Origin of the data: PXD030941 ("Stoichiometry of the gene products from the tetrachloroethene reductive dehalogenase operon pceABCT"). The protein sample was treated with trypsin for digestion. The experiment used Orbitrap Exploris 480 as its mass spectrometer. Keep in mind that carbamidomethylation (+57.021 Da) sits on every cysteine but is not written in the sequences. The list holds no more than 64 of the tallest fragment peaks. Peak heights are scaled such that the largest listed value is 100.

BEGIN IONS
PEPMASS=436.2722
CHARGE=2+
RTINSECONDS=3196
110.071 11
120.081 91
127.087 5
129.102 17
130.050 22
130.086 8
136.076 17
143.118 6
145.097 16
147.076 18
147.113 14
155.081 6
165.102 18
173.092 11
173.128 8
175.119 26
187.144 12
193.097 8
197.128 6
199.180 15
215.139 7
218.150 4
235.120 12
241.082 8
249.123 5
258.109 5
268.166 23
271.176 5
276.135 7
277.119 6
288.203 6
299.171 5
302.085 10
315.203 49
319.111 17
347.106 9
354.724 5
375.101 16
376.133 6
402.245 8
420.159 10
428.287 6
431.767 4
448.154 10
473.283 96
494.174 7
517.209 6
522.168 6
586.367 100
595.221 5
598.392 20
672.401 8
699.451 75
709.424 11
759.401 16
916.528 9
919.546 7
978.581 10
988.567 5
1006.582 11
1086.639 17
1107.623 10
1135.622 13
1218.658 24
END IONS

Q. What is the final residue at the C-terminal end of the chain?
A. Arginine (R).

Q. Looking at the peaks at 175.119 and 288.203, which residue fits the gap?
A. Observed difference: 113.084. Matching residue: leucine or isoleucine (L/I). Residue mass: 113.084.

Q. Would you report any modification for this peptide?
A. None.

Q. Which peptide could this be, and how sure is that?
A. ATLIANIR, probability 0.99

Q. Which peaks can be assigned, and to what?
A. a_2 (145.097), b_2-H2O (155.081), b_2 (173.092), y_1 (175.119), b_3-H2O (268.166), y_2-NH3 (271.176), y_2 (288.203), internal-IAN (299.171), y_3 (402.245), y_4 (473.283), y_5 (586.367), y_6 (699.451)

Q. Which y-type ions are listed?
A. y1, y2, y3, y4, y5 and y6.

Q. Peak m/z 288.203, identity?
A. The signal at m/z 288.203 corresponds to y_2, namely the last 2 residues (IR), charge 1+.